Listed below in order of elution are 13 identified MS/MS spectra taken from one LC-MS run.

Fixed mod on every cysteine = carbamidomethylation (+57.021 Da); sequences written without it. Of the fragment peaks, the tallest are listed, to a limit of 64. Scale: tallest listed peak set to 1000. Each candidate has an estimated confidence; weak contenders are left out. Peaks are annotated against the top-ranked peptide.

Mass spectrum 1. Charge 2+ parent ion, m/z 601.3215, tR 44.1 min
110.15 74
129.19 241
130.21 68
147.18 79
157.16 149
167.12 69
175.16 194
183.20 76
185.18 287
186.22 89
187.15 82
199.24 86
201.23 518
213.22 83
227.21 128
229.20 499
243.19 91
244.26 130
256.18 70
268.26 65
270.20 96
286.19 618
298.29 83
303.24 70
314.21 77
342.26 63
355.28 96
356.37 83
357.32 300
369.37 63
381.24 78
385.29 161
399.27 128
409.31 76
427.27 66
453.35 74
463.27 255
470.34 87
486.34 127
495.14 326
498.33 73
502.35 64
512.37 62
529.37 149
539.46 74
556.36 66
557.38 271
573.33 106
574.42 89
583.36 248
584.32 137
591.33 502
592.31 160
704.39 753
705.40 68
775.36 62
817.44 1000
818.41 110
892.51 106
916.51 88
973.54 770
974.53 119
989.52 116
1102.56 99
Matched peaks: 175.16 -> y1; 303.24 -> y2; 463.27 -> y3; 591.33 -> y4; 704.39 -> y5; 817.44 -> y6; 409.31 -> y6²⁺; 916.51 -> y7; 973.54 -> y8; 1102.56 -> y9; 229.20 -> b2; 286.19 -> b3; 385.29 -> b4; 498.33 -> b5; 157.16 -> y1-H2O; 573.33 -> y4-H2O; 268.26 -> b3-H2O; 201.23 -> a2; 357.32 -> a4; 470.34 -> a5; 705.40 -> y5 isotope; 818.41 -> y6 isotope; 974.53 -> y8 isotope
Best match: VEGVLLQCQR [0.99]
Precursor mass error: -0.0 ppm

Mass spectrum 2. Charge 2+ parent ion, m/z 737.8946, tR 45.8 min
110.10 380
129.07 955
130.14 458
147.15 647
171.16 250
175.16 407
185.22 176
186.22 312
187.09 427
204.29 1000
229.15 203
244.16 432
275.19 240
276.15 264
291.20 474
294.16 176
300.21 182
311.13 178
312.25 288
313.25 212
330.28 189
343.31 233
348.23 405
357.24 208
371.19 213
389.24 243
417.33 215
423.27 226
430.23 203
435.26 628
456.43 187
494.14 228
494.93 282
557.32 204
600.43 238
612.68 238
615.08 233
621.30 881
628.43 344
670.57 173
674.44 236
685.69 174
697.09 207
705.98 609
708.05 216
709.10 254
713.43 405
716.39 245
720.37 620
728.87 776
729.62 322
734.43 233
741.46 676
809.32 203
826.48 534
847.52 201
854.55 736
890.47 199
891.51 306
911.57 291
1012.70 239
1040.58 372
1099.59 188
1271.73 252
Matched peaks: 147.15 -> y1; 204.29 -> y2; 291.20 -> y3; 348.23 -> y4; 435.26 -> y5; 621.30 -> y7; 311.13 -> y7²⁺; 734.43 -> y8; 847.52 -> y9; 343.31 -> b3; 557.32 -> b5; 628.43 -> b6; 741.46 -> b7; 854.55 -> b8; 911.57 -> b9; 456.43 -> b9²⁺; 1040.58 -> b10; 1271.73 -> b13; 187.09 -> y2-NH3; 330.28 -> y4-H2O; 417.33 -> y5-H2O; 716.39 -> y8-H2O; 600.43 -> a6; 129.07 -> a1 or y1-H2O; 186.22 -> a2 or y2-H2O; 728.87 -> precursor-H2O²⁺
Best match: RGETIALIGESGSGK [0.99]
Precursor mass error: -2.8 ppm

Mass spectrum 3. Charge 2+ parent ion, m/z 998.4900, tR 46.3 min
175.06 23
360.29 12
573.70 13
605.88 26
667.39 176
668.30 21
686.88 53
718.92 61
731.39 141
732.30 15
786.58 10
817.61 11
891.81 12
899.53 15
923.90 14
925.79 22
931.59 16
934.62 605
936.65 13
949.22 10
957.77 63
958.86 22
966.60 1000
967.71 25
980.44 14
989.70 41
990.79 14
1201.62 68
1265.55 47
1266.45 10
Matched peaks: 175.06 -> y1; 731.39 -> y6; 605.88 -> y10²⁺; 718.92 -> y12²⁺; 1265.55 -> b11; 989.70 -> precursor-H2O²⁺; 732.30 -> y6 isotope; 1266.45 -> b11 isotope
Best match: LVM[+15.9949]AEPEAHRDPLAM[+15.9949]QR [0.90]
Precursor mass error: -0.6 ppm

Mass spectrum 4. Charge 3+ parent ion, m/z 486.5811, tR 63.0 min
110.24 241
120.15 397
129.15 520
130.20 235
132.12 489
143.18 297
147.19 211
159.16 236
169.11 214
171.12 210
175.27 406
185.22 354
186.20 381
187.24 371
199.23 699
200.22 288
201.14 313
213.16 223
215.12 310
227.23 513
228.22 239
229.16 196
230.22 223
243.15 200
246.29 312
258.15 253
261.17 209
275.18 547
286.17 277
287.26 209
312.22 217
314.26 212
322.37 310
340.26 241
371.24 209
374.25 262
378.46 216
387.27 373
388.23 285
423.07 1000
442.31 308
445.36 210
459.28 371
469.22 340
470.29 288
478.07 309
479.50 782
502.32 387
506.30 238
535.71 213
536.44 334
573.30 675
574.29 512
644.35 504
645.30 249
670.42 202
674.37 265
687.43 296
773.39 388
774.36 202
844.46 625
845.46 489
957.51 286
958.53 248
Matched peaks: 175.27 -> y1; 459.28 -> y3; 230.22 -> y3²⁺; 573.30 -> y4; 644.35 -> y5; 773.39 -> y6; 387.27 -> y6²⁺; 844.46 -> y7; 423.07 -> y7²⁺; 957.51 -> y8; 479.50 -> y8²⁺; 535.71 -> y9²⁺; 275.18 -> b2; 371.24 -> b3-NH3; 110.24 -> Imm-H; 120.15 -> Imm-F; 645.30 -> y5 isotope; 774.36 -> y6 isotope
Best match: NCLLLAEANHFR [0.99]
Precursor mass error: -2.1 ppm

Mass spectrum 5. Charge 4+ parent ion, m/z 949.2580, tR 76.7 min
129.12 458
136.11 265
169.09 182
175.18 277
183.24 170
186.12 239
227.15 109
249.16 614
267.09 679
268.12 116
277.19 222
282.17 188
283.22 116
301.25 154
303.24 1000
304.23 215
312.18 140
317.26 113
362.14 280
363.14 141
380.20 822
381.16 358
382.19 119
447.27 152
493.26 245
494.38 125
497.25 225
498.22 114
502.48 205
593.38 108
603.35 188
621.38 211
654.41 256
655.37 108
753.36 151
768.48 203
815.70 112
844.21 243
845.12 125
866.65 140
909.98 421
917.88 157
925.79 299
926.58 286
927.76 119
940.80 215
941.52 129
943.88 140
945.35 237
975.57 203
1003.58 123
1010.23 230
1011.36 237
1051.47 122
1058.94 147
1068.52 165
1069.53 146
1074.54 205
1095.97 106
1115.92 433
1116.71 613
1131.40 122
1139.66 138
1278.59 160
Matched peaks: 175.18 -> y1; 303.24 -> y2; 654.41 -> y5; 753.36 -> y6; 866.65 -> y7; 1003.58 -> y8; 502.48 -> y8²⁺; 1074.54 -> y9; 815.70 -> y16²⁺; 925.79 -> y18²⁺; 1115.92 -> y22²⁺; 909.98 -> y27³⁺; 267.09 -> b2; 380.20 -> b3; 493.26 -> b4; 621.38 -> b5; 768.48 -> b6; 1068.52 -> b10; 249.16 -> b2-H2O; 362.14 -> b3-H2O; 603.35 -> b5-H2O; 1051.47 -> b10-NH3; 593.38 -> a5; 844.21 -> y17²⁺ or y25³⁺; 136.11 -> Imm-Y; 655.37 -> y5 isotope
Best match: EHLIQFGGGEPVDGKPIAVYGAGTGLGVAHLVHVDKR [0.99]
Precursor mass error: -0.9 ppm

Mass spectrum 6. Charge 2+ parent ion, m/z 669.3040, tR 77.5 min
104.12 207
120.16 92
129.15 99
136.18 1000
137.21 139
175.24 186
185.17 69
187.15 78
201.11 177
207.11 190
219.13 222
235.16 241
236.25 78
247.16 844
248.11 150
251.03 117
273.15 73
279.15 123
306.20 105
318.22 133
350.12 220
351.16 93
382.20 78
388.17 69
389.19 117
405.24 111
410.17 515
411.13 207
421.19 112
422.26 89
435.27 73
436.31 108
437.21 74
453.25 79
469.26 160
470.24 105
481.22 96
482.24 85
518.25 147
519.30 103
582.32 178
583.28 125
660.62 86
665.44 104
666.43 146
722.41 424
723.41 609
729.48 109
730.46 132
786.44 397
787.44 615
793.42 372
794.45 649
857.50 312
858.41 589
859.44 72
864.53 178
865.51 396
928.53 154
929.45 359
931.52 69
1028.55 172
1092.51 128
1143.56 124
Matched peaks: 175.24 -> y1; 469.26 -> y3; 582.32 -> y4; 729.48 -> y5; 786.44 -> y6; 857.50 -> y7; 928.53 -> y8; 247.16 -> b2; 410.17 -> b3; 481.22 -> b4; 219.13 -> a2; 382.20 -> a3; 453.25 -> a4; 660.62 -> precursor-H2O²⁺; 120.16 -> Imm-F; 136.18 -> Imm-Y
Best match: MDYAAGFIFM[+15.9949]R [0.99]
Precursor mass error: -0.7 ppm

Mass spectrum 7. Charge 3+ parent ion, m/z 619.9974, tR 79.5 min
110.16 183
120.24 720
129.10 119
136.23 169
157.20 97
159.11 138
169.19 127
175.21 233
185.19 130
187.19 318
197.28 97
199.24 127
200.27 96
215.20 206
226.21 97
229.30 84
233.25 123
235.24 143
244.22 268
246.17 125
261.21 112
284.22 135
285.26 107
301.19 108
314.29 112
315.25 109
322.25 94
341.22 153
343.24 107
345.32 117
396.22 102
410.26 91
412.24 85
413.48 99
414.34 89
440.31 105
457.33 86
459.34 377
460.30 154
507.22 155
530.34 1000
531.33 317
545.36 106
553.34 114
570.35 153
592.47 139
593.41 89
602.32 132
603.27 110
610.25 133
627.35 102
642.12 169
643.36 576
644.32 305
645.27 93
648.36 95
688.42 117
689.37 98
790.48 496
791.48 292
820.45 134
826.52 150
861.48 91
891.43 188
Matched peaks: 175.21 -> y1; 246.17 -> y2; 345.32 -> y3; 459.34 -> y4; 530.34 -> y5; 643.36 -> y6; 322.25 -> y6²⁺; 790.48 -> y7; 861.48 -> y8; 244.22 -> b3; 343.24 -> b4; 457.33 -> b5; 570.35 -> b6; 627.35 -> b7; 553.34 -> b6-NH3; 120.24 -> Imm-F; 460.30 -> y4 isotope; 531.33 -> y5 isotope; 644.32 -> y6 isotope; 791.48 -> y7 isotope
Best match: SGVVNLGPADSAFLANVAR [0.99]
Precursor mass error: -2.2 ppm

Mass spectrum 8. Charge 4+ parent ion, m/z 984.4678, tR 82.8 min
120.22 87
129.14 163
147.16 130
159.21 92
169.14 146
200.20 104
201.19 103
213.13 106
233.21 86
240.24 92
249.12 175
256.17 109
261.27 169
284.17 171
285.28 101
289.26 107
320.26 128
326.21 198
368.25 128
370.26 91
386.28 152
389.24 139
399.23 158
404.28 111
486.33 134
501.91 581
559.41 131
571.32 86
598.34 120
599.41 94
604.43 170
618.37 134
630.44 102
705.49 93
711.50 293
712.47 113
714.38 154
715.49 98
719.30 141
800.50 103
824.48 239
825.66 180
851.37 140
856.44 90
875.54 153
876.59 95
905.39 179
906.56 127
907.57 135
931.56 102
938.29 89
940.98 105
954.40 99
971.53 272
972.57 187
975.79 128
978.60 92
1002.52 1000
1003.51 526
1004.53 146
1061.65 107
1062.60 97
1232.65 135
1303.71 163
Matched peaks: 147.16 -> y1; 289.26 -> y3; 404.28 -> y4; 604.43 -> y6; 719.30 -> y7; 905.39 -> y8; 1002.52 -> y9; 501.91 -> y9²⁺; 386.28 -> b4; 598.34 -> b6; 711.50 -> b7; 824.48 -> b8; 971.53 -> b9; 486.33 -> b9²⁺; 129.14 -> y1-H2O; 200.20 -> y2-H2O; 169.14 -> b2-NH3; 368.25 -> b4-H2O; 120.22 -> Imm-F; 159.21 -> Imm-W; 712.47 -> b7 isotope; 906.56 -> y8 isotope; 972.57 -> b9 isotope
Best match: KGVTPDIIM[+15.9949]PTGNEETETGEKFEDNALPWDSIDAAK [0.90]
Precursor mass error: -1.1 ppm

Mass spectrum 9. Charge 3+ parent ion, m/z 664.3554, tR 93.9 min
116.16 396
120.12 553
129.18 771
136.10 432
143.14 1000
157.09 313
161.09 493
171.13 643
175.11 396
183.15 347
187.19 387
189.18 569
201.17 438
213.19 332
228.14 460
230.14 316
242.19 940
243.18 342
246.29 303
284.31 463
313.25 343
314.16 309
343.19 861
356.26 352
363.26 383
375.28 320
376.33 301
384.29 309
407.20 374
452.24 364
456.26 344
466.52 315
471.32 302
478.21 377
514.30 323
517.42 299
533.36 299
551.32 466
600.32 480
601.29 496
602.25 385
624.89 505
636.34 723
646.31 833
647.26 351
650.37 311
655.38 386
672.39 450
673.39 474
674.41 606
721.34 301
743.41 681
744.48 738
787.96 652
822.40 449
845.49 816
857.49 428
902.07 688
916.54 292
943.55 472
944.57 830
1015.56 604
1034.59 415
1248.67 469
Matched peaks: 363.26 -> y3; 478.21 -> y4; 1034.59 -> y9; 517.42 -> y9²⁺; 1248.67 -> y11; 624.89 -> y11²⁺; 674.41 -> y12²⁺; 787.96 -> y14²⁺; 845.49 -> y15²⁺; 902.07 -> y16²⁺; 189.18 -> b2; 743.41 -> b7; 161.09 -> a2
Best match: STLDNLVTLSIDKIDTDK [0.90]
Precursor mass error: -1.3 ppm

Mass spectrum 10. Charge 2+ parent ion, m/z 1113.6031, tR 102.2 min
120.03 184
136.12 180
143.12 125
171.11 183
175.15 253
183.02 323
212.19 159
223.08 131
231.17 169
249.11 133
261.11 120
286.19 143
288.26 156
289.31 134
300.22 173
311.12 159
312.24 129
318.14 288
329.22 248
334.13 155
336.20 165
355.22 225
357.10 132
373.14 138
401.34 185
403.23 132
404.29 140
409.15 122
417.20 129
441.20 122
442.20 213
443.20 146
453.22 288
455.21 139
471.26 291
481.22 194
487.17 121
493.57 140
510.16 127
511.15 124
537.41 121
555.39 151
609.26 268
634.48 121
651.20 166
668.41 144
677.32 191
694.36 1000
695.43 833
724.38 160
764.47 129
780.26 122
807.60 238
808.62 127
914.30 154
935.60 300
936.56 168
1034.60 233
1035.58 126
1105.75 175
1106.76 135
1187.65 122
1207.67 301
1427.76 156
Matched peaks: 175.15 -> y1; 288.26 -> y2; 401.34 -> y3; 694.36 -> y6; 807.60 -> y7; 935.60 -> y8; 1034.60 -> y9; 1105.75 -> y10; 249.11 -> b2; 336.20 -> b3; 231.17 -> b2-H2O; 318.14 -> b3-H2O; 481.22 -> b4-H2O; 471.26 -> a4; 136.12 -> Imm-Y; 808.62 -> y7 isotope; 936.56 -> y8 isotope; 1035.58 -> y9 isotope; 1106.76 -> y10 isotope
Best match: FTSYIGMGYTAVQLPPVILR [0.99]
Precursor mass error: -0.1 ppm

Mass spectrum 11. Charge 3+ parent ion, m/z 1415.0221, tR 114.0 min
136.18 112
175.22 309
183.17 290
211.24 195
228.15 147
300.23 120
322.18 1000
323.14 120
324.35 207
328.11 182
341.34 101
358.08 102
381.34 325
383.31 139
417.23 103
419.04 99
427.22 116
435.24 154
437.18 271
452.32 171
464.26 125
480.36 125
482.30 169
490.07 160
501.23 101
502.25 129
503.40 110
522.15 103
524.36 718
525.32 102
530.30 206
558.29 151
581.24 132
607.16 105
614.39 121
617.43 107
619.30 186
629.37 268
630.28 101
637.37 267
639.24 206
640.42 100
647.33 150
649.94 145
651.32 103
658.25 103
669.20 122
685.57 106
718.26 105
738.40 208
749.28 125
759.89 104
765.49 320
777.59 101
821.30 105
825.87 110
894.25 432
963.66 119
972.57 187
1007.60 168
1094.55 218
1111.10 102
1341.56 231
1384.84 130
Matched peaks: 175.22 -> y1; 322.18 -> y2; 437.18 -> y3; 524.36 -> y4; 637.37 -> y5; 765.49 -> y6; 383.31 -> y6²⁺; 894.25 -> y7; 1007.60 -> y8; 1094.55 -> y9; 1341.56 -> y11; 300.23 -> b3; 647.33 -> b6; 1384.84 -> b12; 972.57 -> b17²⁺; 530.30 -> b5-H2O; 629.37 -> b6-H2O; 619.30 -> y5-H2O or a6; 136.18 -> Imm-Y; 525.32 -> y4 isotope; 630.28 -> b6-H2O isotope
Best match: LGEFTVPEHQFVTLEDTPLLGVTQSYSCSLEQISDFR [0.90]
Precursor mass error: -0.5 ppm

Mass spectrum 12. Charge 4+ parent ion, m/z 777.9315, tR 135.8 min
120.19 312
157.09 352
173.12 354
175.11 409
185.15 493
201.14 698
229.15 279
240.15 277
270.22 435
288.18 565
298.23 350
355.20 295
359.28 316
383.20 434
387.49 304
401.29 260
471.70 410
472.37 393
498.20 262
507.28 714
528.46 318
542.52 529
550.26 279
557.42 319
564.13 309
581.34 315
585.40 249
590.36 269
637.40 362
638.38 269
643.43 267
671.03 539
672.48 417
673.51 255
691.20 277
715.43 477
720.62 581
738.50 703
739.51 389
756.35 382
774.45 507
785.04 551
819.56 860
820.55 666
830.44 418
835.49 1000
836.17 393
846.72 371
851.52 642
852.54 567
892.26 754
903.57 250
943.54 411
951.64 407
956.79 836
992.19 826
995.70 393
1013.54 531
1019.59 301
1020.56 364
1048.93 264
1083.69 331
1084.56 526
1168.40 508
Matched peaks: 175.11 -> y1; 715.43 -> y6; 830.44 -> y7; 943.54 -> y8; 892.26 -> y16²⁺; 956.79 -> y17²⁺; 992.19 -> y18²⁺; 1048.93 -> y19²⁺; 1084.56 -> y20²⁺; 1168.40 -> y22²⁺; 185.15 -> b2; 774.45 -> b8; 1013.54 -> b11; 1083.69 -> b22²⁺; 157.09 -> a2 or y1-H2O; 557.42 -> y15³⁺ or y10²⁺; 720.62 -> b15²⁺ or y13²⁺; 835.49 -> y15²⁺ or b17²⁺; 120.19 -> Imm-F
Best match: IATFGGVQPAALAELTEVLNGLLDGQNLKR [0.99]
Precursor mass error: -0.3 ppm

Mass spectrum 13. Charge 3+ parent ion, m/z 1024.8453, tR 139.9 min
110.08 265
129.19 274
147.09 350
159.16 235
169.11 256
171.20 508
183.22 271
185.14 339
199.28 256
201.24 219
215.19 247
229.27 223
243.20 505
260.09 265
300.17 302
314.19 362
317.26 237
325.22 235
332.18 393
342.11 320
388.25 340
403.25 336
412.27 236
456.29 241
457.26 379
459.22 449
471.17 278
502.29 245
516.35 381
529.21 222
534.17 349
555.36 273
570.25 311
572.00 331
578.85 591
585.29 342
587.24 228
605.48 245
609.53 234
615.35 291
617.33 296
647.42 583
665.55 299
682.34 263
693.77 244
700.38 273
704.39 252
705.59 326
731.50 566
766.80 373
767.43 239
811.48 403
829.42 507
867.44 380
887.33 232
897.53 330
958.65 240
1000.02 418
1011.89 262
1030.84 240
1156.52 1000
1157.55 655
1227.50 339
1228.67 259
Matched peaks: 147.09 -> y1; 260.09 -> y2; 388.25 -> y3; 459.22 -> y4; 700.38 -> y6; 829.42 -> y7; 1156.52 -> y10; 578.85 -> y10²⁺; 1227.50 -> y11; 534.17 -> b5; 704.39 -> b7; 617.33 -> b12²⁺; 731.50 -> b14²⁺; 766.80 -> b15²⁺; 555.36 -> y5-NH3; 682.34 -> y6-H2O; 958.65 -> y8 or b19²⁺; 1157.55 -> y10 isotope; 1228.67 -> y11 isotope
Best match: GTDIM[+15.9949]LGGSWQAEVAALEAPTEEQIAQIK [0.99]
Precursor mass error: +0.6 ppm

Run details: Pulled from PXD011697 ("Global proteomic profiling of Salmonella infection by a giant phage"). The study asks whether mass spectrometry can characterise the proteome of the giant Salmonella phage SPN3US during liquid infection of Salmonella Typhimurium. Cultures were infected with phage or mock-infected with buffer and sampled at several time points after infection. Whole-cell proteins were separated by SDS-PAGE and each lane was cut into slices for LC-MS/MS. The sample: organism: Salmonella enterica serovar Typhimurium; material: cells; medium: M9CA medium with glucose. For digestion, trypsin was used. Which instrument? Orbitrap Fusion Lumos. Fragment tolerance: 0.5 m/z.